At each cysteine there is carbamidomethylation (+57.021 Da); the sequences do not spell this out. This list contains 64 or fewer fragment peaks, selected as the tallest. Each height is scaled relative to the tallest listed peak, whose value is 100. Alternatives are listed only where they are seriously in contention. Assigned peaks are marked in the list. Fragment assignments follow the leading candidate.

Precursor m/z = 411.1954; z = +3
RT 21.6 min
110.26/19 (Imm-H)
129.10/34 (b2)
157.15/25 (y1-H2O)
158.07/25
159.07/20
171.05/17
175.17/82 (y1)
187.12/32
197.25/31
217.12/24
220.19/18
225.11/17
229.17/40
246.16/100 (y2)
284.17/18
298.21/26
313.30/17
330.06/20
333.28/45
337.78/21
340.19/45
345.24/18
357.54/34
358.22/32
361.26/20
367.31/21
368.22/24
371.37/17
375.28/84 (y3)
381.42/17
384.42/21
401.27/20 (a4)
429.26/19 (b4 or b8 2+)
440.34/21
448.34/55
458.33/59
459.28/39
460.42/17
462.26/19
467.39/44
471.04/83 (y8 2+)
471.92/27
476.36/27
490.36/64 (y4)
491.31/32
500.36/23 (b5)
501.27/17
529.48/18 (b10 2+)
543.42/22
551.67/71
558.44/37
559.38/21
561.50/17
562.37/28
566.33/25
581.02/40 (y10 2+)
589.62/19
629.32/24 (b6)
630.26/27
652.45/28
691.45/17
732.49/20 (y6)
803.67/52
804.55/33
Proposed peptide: AGYHAEIDEAR (prob. 99%)
Molecular formula: C52H78N16O19; Calculated monoisotopic mass: 1230.5629 Da; Intensity explained: 32%; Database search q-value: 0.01; Species: Methylorubrum extorquens; Order not shown by the fragments: H4-A5

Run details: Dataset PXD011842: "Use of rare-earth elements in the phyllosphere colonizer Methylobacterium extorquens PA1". Organism of origin: Methylorubrum extorquens PA1. Conditions of this sample: strain: PA1; material: bacterial cells. Proteins were cut into peptides with trypsin. The measurements used Orbitrap Fusion as the mass spectrometer and HCD for fragmentation. Expect fragment mass errors of up to 0.5 m/z.